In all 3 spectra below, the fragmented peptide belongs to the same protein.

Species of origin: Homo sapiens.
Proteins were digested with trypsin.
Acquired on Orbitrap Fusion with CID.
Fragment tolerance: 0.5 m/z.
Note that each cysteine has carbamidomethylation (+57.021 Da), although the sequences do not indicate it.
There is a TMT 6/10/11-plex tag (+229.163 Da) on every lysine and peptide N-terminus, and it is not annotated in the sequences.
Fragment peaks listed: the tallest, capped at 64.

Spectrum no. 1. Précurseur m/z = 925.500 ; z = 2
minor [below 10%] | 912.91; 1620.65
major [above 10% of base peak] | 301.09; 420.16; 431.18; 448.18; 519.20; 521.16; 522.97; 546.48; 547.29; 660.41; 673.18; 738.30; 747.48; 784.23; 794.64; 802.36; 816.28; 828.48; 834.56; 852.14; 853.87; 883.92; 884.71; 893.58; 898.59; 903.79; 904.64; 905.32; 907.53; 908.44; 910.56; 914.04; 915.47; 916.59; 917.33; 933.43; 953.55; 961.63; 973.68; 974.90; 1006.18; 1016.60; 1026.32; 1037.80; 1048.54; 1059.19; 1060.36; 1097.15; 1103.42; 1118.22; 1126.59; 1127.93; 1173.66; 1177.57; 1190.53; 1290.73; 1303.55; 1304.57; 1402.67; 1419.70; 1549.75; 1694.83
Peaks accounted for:
* 431.18 = y3
* 673.18 = y5
* 802.36 = y6
* 917.33 = y7
* 1016.60 = y8
* 1103.42 = y9
* 1190.53 = y10
* 1303.55 = y11
* 1402.67 = y12
* 1549.75 = y13
* 301.09 = b1
* 448.18 = b2
* 547.29 = b3
* 660.41 = b4
* 747.48 = b5
* 834.56 = b6
* 933.43 = b7
* 1048.54 = b8
* 1177.57 = b9
* 1290.73 = b10
* 1419.70 = b11
* 915.47 = b7-H2O
* 420.16 = a2
* 519.20 = a3
* 916.59 = p-H2O++
* 1304.57 = y11 iso1
Assignment: AFVLSSVDELEQQR
Chance of being right: 99%

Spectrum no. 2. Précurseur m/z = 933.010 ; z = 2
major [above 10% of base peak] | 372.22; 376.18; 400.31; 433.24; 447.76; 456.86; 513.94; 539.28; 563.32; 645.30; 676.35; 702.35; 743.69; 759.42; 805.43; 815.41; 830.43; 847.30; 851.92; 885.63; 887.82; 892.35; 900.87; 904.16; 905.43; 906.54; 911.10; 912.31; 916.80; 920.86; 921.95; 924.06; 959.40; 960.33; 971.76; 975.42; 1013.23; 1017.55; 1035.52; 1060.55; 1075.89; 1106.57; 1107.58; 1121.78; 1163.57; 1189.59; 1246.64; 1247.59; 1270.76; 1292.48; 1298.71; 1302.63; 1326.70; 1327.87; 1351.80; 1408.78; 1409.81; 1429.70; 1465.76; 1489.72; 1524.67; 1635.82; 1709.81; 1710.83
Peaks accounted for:
* 376.18 = y1
* 539.28 = y2
* 702.35 = y3
* 759.42 = y4
* 830.43 = y5
* 959.40 = y6
* 1060.55 = y7
* 1189.59 = y8
* 1302.63 = y9
* 1465.76 = y10
* 400.31 = b2
* 563.32 = b3
* 676.35 = b4
* 805.43 = b5
* 906.54 = b6
* 1035.52 = b7
* 1106.57 = b8
* 1163.57 = b9
* 1326.70 = b10
* 1489.72 = b11
* 1017.55 = b7-H2O
* 372.22 = a2
* 924.06 = p-H2O++
* 960.33 = y6 iso1
* 1107.58 = b8 iso1
* 1327.87 = b10 iso1
Assignment: GLYLETEAGYYK
Chance of being right: 99%

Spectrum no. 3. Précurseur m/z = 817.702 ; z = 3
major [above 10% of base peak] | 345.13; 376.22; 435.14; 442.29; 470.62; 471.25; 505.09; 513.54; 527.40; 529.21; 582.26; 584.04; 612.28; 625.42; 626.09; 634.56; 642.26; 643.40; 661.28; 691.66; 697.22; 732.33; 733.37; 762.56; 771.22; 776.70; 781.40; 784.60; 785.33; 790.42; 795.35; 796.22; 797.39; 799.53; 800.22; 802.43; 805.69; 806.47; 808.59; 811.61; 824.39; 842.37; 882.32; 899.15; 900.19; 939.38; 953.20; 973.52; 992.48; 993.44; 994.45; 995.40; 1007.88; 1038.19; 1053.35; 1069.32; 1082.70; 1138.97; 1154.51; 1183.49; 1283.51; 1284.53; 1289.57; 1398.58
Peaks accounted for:
* 435.14 = y3
* 582.26 = y4
* 697.22 = y5
* 882.32 = y7
* 939.38 = y8
* 1053.35 = y9
* 527.40 = y9++
* 824.39 = b5
* 994.45 = b7
* 1154.51 = b8
* 1398.58 = b10
* 785.33 = b12++
* 1082.70 = b17++
* 1138.97 = b18++
* 995.40 = b7 iso1
Assignment: TYGLCGICDENGANDFM[Oxidation]LR
Chance of being right: 99%

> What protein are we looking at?
von Willebrand factor (VWF, P04275).